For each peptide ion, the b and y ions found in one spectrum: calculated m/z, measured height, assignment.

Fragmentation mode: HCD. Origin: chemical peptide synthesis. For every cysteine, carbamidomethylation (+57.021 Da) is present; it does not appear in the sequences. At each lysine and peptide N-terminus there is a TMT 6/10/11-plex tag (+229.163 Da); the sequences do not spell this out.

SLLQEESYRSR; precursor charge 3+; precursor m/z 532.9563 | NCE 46
  175.119|270 y1+
  209.630|10 y3++
  262.151|180 y2+
  291.161|30 y4++
  317.202|649 b1+
  334.677|110 y5++
  399.199|70 y6++
  418.252|10 y3+
  430.286|999 b2+
  463.720|10 y7++
  527.749|20 y8++
  543.370|450 b3+
  581.315|10 y4+
  584.291|30 y9++
  640.833|20 y10++
  668.347|40 y5+
  671.429|150 b4+
  797.390|20 y6+
  800.472|40 b5+
  926.433|20 y7+
  929.514|10 b6+
  1054.491|10 y8+

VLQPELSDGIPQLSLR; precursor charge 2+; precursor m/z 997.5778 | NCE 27
  175.119|120 y1+
  288.203|20 y2+
  329.239|559 b1+
  375.235|50 y3+
  442.323|529 b2+
  488.319|30 y4+
  570.381|999 b3+
  667.434|10 b4+
  712.891|20 y13++
  713.430|290 y6+
  796.477|110 b5+
  826.515|20 y7+
  883.536|749 y8+
  909.561|80 b6+
  998.563|80 y9+
  1085.595|110 y10+
  1111.620|270 b8+
  1168.641|90 b9+
  1198.679|120 y11+
  1281.725|210 b10+
  1327.722|40 y12+
  1424.774|769 y13+
  1506.837|20 b12+
  1552.833|130 y14+
  1619.921|10 b13+
  1665.917|220 y15+
  1820.037|20 b15+

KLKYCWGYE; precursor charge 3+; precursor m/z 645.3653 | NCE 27
  148.060|559 y1+
  294.218|240 b1++
  311.124|480 y2+
  350.760|120 b2++
  368.145|120 y3+
  529.389|639 b3++
  554.225|240 y4+
  610.920|440 b4++
  690.936|719 b5++
  714.255|80 y5+
  783.975|320 b6++
  812.486|999 b7++
  894.018|400 b8++

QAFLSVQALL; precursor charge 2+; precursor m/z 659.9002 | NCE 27
  132.102|27 y1+
  245.186|216 y2+
  316.223|27 y3+
  358.229|13 b1+
  429.266|999 b2+
  444.282|40 y4+
  576.334|81 b3+
  689.418|310 b4+
  776.450|432 b5+
  875.519|310 b6+
  1003.577|202 b7+
  1074.615|364 b8+
  1187.699|13 b9+

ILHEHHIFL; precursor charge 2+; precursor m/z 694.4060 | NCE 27
  279.170|10 y2+
  343.254|30 b1+
  430.253|40 b5++
  456.338|30 b2+
  498.782|819 b6++
  529.313|90 y4+
  555.325|999 b7++
  593.397|40 b3+
  628.859|460 b8++
  666.372|50 y5+
  722.440|110 b4+
  795.415|10 y6+
  859.499|140 b5+
  996.558|20 b6+
  1045.558|10 y8+

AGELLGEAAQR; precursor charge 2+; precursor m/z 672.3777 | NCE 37
  175.119|949 y1+
  301.207|440 b1+
  303.178|100 y2+
  358.229|150 b2+
  374.215|120 y3+
  445.252|839 y4+
  487.271|809 b3+
  574.294|60 y5+
  600.355|869 b4+
  631.316|390 y6+
  713.440|759 b5+
  744.400|320 y7+
  770.461|549 b6+
  857.484|500 y8+
  899.504|999 b7+
  970.541|589 b8+
  986.527|120 y9+
  1041.578|410 b9+
  1043.548|639 y10+
  1169.636|340 b10+